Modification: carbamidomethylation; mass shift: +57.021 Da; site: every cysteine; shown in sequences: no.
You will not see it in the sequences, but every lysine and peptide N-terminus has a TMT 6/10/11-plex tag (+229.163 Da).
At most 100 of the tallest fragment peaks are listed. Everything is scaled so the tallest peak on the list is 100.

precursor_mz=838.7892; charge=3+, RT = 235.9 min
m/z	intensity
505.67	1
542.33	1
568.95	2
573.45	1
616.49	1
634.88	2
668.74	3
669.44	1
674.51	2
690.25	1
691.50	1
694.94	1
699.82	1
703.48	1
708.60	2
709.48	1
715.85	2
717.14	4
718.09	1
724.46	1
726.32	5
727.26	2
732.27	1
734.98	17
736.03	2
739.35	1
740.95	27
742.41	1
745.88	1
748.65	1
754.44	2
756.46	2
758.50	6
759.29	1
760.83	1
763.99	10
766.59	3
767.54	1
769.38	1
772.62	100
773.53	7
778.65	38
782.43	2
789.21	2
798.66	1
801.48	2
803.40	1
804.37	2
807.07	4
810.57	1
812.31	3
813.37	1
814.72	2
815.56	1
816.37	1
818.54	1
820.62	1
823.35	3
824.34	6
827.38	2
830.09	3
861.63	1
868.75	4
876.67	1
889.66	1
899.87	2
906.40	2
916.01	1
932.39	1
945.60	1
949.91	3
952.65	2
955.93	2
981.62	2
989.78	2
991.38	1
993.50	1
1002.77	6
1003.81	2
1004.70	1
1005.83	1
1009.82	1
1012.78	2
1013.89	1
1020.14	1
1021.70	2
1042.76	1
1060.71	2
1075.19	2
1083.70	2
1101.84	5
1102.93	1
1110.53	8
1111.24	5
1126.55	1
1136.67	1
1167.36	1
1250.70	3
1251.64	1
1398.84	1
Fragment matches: 758.50 b12-H2O(2+) | 778.65 b17(3+) | 981.62 y6 | 1002.77 b14(2+) | 1110.53 b16(2+) | 1250.70 b9 | 1251.64 b9 isotope
Suggested sequence: VTLMEEGFNPSVIKDTLY
Match confidence: 90%
PTMs: only the fixed ones | Elemental formula: C109[13C]8H186N22[15N]2O34S | Calculated monoisotopic mass: 2513.3493 Da | Backbone bonds with an ion: 5 of 17 | Measured neutral mass: 2513.346 Da | Stretches of unproven order: V1-N9, P10-V12, I13-K14, D15-T16

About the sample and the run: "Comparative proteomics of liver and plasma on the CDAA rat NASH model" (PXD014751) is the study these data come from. Material from Rattus norvegicus was analysed. The sample: strain: Han Wistar (RjHan:WI); time: 12 weeks on diet; diet: CDAA and CSAA animals mixed in one TMT plex. Peptides were generated by digestion with trypsin. Acquisition: CID on Orbitrap Fusion Lumos. The fragment scans are low resolution (about ±0.5 m/z).